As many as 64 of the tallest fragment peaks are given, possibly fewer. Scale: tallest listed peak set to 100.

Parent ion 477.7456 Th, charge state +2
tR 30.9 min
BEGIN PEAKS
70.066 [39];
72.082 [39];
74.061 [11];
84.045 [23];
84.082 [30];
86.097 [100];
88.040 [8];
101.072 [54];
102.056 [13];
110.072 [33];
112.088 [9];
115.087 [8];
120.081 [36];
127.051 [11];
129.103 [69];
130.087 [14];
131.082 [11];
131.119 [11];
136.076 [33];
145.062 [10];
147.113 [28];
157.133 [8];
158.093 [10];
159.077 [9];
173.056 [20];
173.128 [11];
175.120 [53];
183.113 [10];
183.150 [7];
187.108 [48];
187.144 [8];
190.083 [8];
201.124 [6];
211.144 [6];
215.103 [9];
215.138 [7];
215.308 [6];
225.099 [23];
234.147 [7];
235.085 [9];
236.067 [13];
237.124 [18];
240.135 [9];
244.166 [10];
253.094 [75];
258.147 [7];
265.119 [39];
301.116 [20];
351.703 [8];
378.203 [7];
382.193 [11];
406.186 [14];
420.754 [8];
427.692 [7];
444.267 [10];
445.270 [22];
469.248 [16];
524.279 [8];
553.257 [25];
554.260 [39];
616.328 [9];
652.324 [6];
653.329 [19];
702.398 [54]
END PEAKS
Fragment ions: 175.120: y1+ +R, 702.398: y6+, 351.703: y6++, 253.094: b2+ +DH, 158.093: y1-NH3+, 235.085: b2-H2O+, 88.040: a1+, 225.099: a2+, 70.066: imm P, 72.082: imm V, 86.097: imm L/I, 110.072: imm H, 112.088: imm R-NH3
Candidate: DHPLVSMR (0.60)
Precursor neutral mass: 953.477 Da
Probably co-isolated: GDQVFAC[Carbamidomethyl]R [z=2] - 173.056: b2+, 301.116: b3+, 406.186: y3+, 553.257: y4+, 652.324: y5+

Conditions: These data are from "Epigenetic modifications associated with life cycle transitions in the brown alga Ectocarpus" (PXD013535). The analysed material came from Ectocarpus siliculosus. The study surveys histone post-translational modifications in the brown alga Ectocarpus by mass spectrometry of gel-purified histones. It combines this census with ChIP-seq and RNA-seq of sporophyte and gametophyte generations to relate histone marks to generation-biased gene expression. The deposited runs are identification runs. Sample conditions: strain: Ec32; material: histones from isolated nuclei; extract: acid-extracted histones, SDS-PAGE gel band, protease digest. Protein cleavage by trypsin. Precursors were fragmented using HCD; instrument: Q Exactive HF-X.